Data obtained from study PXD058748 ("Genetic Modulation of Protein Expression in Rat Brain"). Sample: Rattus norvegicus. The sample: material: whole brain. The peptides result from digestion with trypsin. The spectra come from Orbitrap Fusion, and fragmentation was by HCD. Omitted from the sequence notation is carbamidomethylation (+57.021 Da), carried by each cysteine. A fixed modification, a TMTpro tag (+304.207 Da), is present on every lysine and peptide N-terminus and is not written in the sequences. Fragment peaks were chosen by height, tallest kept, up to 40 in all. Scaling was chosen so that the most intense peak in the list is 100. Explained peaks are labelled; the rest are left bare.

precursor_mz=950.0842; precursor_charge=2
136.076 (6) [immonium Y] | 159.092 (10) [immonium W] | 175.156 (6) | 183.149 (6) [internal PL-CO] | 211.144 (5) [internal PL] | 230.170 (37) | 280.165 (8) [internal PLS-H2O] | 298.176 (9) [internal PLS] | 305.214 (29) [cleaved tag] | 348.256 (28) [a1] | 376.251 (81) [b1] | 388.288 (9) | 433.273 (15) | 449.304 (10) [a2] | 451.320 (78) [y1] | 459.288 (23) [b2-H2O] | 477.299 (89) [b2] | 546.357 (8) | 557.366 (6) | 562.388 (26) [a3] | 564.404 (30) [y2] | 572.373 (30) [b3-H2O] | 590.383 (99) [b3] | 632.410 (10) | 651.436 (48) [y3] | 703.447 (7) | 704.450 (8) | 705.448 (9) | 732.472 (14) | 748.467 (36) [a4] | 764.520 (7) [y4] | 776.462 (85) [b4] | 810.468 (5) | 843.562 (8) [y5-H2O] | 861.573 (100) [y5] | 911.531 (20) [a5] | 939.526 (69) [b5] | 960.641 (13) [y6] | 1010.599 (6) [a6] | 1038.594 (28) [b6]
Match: ATLWYVPLSLK (very high)
Calculated mass: 1898.1527 Da
Share of listed intensity explained: 88%
Bond coverage: 10 of 10
Source protein: Cytosolic acyl coenzyme A thioester hydrolase (Acot7, Q64559)
Location: 159-169
Order taken from the database: none